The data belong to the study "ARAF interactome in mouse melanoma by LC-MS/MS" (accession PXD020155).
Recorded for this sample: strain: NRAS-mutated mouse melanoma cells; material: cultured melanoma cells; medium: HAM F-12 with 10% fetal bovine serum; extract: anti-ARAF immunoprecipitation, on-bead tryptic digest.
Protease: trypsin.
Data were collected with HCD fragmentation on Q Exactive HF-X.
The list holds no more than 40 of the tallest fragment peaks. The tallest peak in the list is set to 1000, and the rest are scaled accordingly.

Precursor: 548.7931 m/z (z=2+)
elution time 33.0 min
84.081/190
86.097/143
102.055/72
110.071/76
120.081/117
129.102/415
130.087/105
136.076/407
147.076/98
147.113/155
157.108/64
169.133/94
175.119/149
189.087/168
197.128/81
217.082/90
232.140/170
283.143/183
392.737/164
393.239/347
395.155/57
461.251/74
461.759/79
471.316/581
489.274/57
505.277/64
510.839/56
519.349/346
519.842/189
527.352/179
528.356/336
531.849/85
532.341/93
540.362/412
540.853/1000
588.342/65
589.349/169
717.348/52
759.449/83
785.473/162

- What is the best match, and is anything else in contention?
  SSYGLKGAWK - 99%

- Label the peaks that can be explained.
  {"84.081": "imm K-NH3", "86.097": "imm L/I", "129.102": "y1-H2O", "130.087": "y1-NH3", "136.076": "imm Y", "147.076": "a2", "147.113": "y1", "395.155": "b4", "461.251": "y4", "461.759": "y8²⁺", "505.277": "y9²⁺", "589.349": "y5", "759.449": "y7"}

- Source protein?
  Ubiquitin-associated protein 2 (Ubap2, Q91VX2), residues 243 to 252.